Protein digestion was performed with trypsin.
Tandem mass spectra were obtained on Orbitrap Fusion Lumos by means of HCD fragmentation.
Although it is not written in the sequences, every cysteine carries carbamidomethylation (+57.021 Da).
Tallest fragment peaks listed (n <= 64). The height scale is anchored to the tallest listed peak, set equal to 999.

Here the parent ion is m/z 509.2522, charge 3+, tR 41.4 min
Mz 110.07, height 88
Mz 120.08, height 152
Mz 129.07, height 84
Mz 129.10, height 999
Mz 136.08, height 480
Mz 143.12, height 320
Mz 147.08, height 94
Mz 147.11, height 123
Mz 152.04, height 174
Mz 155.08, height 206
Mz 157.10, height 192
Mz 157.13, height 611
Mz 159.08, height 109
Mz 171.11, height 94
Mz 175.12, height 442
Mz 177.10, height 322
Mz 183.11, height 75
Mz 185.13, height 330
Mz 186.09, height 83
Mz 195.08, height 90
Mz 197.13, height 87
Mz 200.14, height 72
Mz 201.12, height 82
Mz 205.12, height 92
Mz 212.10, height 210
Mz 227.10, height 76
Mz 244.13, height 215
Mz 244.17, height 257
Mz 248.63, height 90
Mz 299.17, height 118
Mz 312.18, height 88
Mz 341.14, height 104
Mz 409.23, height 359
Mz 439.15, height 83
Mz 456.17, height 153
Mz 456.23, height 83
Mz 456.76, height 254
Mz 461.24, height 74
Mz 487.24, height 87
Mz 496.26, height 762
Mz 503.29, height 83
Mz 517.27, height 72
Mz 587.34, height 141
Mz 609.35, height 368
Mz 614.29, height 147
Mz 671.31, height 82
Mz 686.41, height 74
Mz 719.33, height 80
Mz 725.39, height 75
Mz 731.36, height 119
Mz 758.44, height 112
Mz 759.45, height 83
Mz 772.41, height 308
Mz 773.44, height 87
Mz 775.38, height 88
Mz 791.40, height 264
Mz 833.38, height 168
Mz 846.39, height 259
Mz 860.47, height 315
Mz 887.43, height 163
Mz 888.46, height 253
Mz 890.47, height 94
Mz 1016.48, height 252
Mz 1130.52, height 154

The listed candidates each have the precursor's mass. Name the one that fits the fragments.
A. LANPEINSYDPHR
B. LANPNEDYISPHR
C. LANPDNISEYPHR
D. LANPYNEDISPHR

B: LANPNEDYISPHR. Looking at matched b and y ions, we get 9 for A, 15 for B, 9 for C and 12 for D.

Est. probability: 0.99
Peak annotations: 175.12 = y1; 312.18 = y2; 409.23 = y3; 205.12 = y3(2+); 496.26 = y4; 248.63 = y4(2+); 609.35 = y5; 772.41 = y6; 887.43 = y7; 1016.48 = y8; 1130.52 = y9; 614.29 = y10(2+); 671.31 = y11(2+); 185.13 = b2; 299.17 = b3; 157.13 = a2; 183.11 = int. IS-H2O; 186.09 = int. AN; 201.12 = int. IS; 212.10 = int. NP; 341.14 = int. PNE; 456.17 = int. PNED; 110.07 = immonium H; 136.08 = immonium Y